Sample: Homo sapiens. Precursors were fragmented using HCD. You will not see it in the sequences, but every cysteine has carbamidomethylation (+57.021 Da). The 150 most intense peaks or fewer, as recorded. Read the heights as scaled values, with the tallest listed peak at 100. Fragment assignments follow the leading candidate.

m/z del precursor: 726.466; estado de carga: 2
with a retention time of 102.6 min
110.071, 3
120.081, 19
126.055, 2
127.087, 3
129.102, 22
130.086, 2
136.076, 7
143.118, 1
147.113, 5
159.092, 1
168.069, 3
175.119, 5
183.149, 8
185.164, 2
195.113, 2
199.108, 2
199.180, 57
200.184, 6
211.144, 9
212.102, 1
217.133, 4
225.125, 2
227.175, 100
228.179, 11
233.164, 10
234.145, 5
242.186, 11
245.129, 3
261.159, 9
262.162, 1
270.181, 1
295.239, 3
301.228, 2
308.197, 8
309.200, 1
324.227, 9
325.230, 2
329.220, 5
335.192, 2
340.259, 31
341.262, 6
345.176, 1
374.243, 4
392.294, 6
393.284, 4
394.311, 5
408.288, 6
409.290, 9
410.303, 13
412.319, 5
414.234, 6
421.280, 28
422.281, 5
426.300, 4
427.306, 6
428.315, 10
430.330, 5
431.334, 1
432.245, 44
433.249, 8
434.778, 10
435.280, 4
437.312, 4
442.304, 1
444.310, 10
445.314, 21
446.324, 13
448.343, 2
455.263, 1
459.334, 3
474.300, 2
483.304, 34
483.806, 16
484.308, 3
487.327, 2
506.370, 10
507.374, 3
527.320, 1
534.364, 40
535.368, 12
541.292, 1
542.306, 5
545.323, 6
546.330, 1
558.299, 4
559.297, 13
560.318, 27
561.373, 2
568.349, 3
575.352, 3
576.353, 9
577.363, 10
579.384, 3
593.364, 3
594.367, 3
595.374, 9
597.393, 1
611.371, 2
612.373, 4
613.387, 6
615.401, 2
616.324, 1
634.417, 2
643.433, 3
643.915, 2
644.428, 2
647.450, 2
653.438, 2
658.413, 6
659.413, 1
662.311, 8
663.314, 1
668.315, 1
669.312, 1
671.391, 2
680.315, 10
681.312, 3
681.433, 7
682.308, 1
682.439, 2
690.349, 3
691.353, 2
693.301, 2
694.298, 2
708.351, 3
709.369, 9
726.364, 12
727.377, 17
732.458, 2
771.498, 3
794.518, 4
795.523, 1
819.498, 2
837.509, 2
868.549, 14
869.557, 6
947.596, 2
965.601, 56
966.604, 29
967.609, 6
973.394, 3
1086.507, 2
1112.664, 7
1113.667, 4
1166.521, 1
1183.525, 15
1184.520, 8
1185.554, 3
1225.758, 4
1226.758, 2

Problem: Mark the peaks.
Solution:
* 147.113 = y1
* 234.145 = y2
* 335.192 = y3
* 432.245 = y4
* 658.413 = y6
* 771.498 = y7
* 868.549 = y8
* 434.778 = y8^2+
* 965.601 = y9
* 483.304 = y9^2+
* 1112.664 = y10
* 1225.758 = y11
* 227.175 = b2
* 340.259 = b3
* 487.327 = b4
* 681.433 = b6
* 794.518 = b7
* 129.102 = y1-H2O
* 130.086 = y1-NH3
* 414.234 = y4-H2O
* 527.320 = y5-H2O
* 947.596 = y9-H2O
* 474.300 = y9-H2O^2+
* 199.180 = a2
* 459.334 = a4
* 653.438 = a6
* 183.149 = int(PL-CO)
* 195.113 = int(PP)
* 199.108 = int(PT)
* 211.144 = int(PL)
* 217.133 = int(FP-CO)
* 233.164 = int(LF-CO)
* 245.129 = int(FP)
* 261.159 = int(LF)
* 308.197 = int(PPL)
* 324.227 = int(PLL)
* 374.243 = int(ILF)
* 421.280 = int(PPLL)
* 437.312 = int(PLLI)
* 455.263 = int(LFPP)
* 534.364 = int(PPLLI)
* 120.081 = imm F
* 200.184 = a2 13C
* 228.179 = b2 13C
* 262.162 = int(LF) 13C
* 309.200 = int(PPL) 13C
* 325.230 = int(PLL) 13C
* 341.262 = b3 13C
* 422.281 = int(PPLL) 13C
* 433.249 = y4 13C
* 435.280 = y8^2+ 13C
* 483.806 = y9^2+ 13C
* 484.308 = y9^2+ 13C2
* 535.368 = int(PPLLI) 13C
* 659.413 = y6 13C
* 682.439 = b6 13C
* 795.523 = b7 13C
* 869.557 = y8 13C
* 966.604 = y9 13C
* 967.609 = y9 13C2
* 1113.667 = y10 13C
* 1226.758 = y11 13C

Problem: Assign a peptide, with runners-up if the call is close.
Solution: IILFPPLLIPTSK (prob. 99%)

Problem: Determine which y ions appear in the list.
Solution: y1, y2, y3, y4, y6, y7, y8, y9, y10 and y11.

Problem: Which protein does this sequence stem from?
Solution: ATP synthase F(0) complex subunit a (MT-ATP6, P00846), residues 23 to 35.

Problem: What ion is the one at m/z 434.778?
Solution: The peak at m/z 434.778 comes from y8^2+, that is, the last 8 residues (PLLIPTSK), charge 2+.